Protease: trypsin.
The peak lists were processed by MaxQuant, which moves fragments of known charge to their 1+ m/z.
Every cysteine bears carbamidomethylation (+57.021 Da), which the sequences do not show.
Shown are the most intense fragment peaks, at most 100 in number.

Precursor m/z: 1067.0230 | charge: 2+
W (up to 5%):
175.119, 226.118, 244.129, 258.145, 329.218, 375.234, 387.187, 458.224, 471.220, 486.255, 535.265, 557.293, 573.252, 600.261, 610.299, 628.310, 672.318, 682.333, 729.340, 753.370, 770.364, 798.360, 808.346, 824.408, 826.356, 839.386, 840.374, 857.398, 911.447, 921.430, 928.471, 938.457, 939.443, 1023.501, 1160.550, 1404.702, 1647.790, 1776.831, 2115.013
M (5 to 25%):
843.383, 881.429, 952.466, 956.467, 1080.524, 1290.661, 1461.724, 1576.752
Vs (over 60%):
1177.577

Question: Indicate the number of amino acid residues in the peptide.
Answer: A total of 22 residues.

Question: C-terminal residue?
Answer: It is arginine (R).

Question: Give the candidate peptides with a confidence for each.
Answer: VSGLEADGNLPGAAGAAFCSIR (prob. 0.99)

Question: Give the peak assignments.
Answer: [(175.119, "y1"), (375.234, "y3"), (535.265, "y4"), (682.333, "y5"), (753.370, "y6"), (824.408, "y7"), (881.429, "y8"), (952.466, "y9"), (1023.501, "y10"), (1080.524, "y11"), (1177.577, "y12"), (1290.661, "y13"), (1404.702, "y14"), (1461.724, "y15"), (1576.752, "y16"), (1647.790, "y17"), (1776.831, "y18"), (244.129, "b3"), (486.255, "b5"), (557.293, "b6"), (672.318, "b7"), (729.340, "b8"), (843.383, "b9"), (956.467, "b10"), (1160.550, "y12-NH3"), (226.118, "b3-H2O"), (826.356, "b9-NH3"), (938.457, "b10-H2O"), (939.443, "b10-NH3"), (928.471, "a10"), (258.145, "int. SGL"), (387.187, "int. SGLE")]

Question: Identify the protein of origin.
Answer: Poly(RC)-binding protein 3-like (LOC104236050, A0A1U7X7X6, Nicotiana sylvestris), residues 145 to 166 (shared; other genes: 2).